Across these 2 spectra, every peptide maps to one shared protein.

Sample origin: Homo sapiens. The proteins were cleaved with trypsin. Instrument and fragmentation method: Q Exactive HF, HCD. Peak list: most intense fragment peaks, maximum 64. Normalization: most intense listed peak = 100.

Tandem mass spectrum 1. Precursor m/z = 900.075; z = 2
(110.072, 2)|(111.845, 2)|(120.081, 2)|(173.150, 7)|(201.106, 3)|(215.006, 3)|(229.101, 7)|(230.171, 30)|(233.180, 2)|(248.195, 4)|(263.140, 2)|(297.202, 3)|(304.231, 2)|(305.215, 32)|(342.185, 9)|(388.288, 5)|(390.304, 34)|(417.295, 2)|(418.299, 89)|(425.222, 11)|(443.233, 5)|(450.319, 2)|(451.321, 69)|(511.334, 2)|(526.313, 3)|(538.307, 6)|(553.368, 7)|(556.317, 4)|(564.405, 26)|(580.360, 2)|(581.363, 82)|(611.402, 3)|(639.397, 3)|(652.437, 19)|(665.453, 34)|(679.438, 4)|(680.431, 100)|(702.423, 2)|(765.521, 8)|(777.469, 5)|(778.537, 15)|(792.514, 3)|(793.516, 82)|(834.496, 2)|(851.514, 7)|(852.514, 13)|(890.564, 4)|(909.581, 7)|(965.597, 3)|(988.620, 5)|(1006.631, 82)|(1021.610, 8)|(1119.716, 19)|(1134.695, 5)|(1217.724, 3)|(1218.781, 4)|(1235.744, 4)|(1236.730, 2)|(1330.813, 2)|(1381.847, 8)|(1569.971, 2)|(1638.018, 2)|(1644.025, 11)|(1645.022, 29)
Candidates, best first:
#1 [+304.2071]-IYVLPMLTIK[+304.2071] (prob. 0.99)
Ions assigned:
(110.072, 2) (unassigned)|(111.845, 2) (unassigned)|(120.081, 2) (unassigned)|(173.150, 7) (unassigned)|(201.106, 3) (int. PM-CO)|(215.006, 3) (unassigned)|(229.101, 7) (int. PM)|(230.171, 30) (unassigned)|(233.180, 2) (unassigned)|(248.195, 4) (unassigned)|(263.140, 2) (int. YV)|(297.202, 3) (unassigned)|(304.231, 2) (unassigned)|(305.215, 32) (tag ion)|(342.185, 9) (int. LPM)|(388.288, 5) (unassigned)|(390.304, 34) (a1)|(417.295, 2) (unassigned)|(418.299, 89) (b1)|(425.222, 11) (unassigned)|(443.233, 5) (int. PMLT)|(450.319, 2) (unassigned)|(451.321, 69) (y1)|(511.334, 2) (unassigned)|(526.313, 3) (unassigned)|(538.307, 6) (unassigned)|(553.368, 7) (a2)|(556.317, 4) (int. PMLTI)|(564.405, 26) (y2)|(580.360, 2) (unassigned)|(581.363, 82) (b2)|(611.402, 3) (unassigned)|(639.397, 3) (unassigned)|(652.437, 19) (a3)|(665.453, 34) (y3)|(679.438, 4) (unassigned)|(680.431, 100) (b3)|(702.423, 2) (unassigned)|(765.521, 8) (a4)|(777.469, 5) (unassigned)|(778.537, 15) (y4)|(792.514, 3) (unassigned)|(793.516, 82) (b4)|(834.496, 2) (unassigned)|(851.514, 7) (unassigned)|(852.514, 13) (unassigned)|(890.564, 4) (b5)|(909.581, 7) (y5)|(965.597, 3) (unassigned)|(988.620, 5) (y6-H2O)|(1006.631, 82) (y6)|(1021.610, 8) (b6)|(1119.716, 19) (y7)|(1134.695, 5) (b7)|(1217.724, 3) (b8-H2O)|(1218.781, 4) (y8)|(1235.744, 4) (b8)|(1236.730, 2) (unassigned)|(1330.813, 2) (b9-H2O)|(1381.847, 8) (y9)|(1569.971, 2) (unassigned)|(1638.018, 2) (unassigned)|(1644.025, 11) (unassigned)|(1645.022, 29) (unassigned)

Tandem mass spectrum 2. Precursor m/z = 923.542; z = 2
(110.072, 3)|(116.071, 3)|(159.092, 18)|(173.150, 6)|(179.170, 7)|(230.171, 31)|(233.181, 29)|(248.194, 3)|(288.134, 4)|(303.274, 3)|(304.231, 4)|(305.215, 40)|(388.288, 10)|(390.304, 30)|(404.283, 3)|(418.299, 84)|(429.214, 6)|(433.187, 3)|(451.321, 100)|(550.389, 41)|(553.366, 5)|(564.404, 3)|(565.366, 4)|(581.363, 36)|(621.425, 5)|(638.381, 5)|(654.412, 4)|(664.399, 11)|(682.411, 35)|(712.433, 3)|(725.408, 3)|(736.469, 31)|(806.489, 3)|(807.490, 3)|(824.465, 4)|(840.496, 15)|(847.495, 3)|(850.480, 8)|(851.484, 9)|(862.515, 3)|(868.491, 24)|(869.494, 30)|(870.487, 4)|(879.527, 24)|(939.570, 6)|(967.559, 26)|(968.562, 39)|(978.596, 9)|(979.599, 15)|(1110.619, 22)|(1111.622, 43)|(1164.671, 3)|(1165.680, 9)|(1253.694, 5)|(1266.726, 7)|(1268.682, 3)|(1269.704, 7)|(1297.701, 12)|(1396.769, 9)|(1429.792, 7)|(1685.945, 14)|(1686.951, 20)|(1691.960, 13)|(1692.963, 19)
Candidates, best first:
#1 [+304.2071]-LYTWVE[+14.0157]WVK[+304.2071] (prob. 0.90)
Ions assigned:
(110.072, 3) (unassigned)|(116.071, 3) (unassigned)|(159.092, 18) (immonium W)|(173.150, 6) (unassigned)|(179.170, 7) (unassigned)|(230.171, 31) (unassigned)|(233.181, 29) (unassigned)|(248.194, 3) (unassigned)|(288.134, 4) (int. TW)|(303.274, 3) (unassigned)|(304.231, 4) (unassigned)|(305.215, 40) (tag ion)|(388.288, 10) (unassigned)|(390.304, 30) (a1)|(404.283, 3) (unassigned)|(418.299, 84) (b1)|(429.214, 6) (int. WVE[+14.0157])|(433.187, 3) (unassigned)|(451.321, 100) (y1)|(550.389, 41) (y2)|(553.366, 5) (a2)|(564.404, 3) (unassigned)|(565.366, 4) (unassigned)|(581.363, 36) (b2)|(621.425, 5) (unassigned)|(638.381, 5) (unassigned)|(654.412, 4) (a3)|(664.399, 11) (b3-H2O)|(682.411, 35) (b3)|(712.433, 3) (unassigned)|(725.408, 3) (unassigned)|(736.469, 31) (y3)|(806.489, 3) (unassigned)|(807.490, 3) (unassigned)|(824.465, 4) (unassigned)|(840.496, 15) (a4)|(847.495, 3) (unassigned)|(850.480, 8) (b4-H2O)|(851.484, 9) (unassigned)|(862.515, 3) (unassigned)|(868.491, 24) (b4)|(869.494, 30) (unassigned)|(870.487, 4) (unassigned)|(879.527, 24) (y4)|(939.570, 6) (a5)|(967.559, 26) (b5)|(968.562, 39) (unassigned)|(978.596, 9) (y5)|(979.599, 15) (unassigned)|(1110.619, 22) (b6)|(1111.622, 43) (unassigned)|(1164.671, 3) (y6)|(1165.680, 9) (unassigned)|(1253.694, 5) (unassigned)|(1266.726, 7) (unassigned)|(1268.682, 3) (unassigned)|(1269.704, 7) (unassigned)|(1297.701, 12) (unassigned)|(1396.769, 9) (unassigned)|(1429.792, 7) (unassigned)|(1685.945, 14) (unassigned)|(1686.951, 20) (unassigned)|(1691.960, 13) (unassigned)|(1692.963, 19) (unassigned)

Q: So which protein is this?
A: Leucine--tRNA ligase, cytoplasmic (LARS1, Q9P2J5).

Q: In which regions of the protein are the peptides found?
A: IYVLPMLTIK (372-381), LYTWVEWVK (767-775).

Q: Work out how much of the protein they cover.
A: They cover 2% of the protein, 19 of its 1176 residues.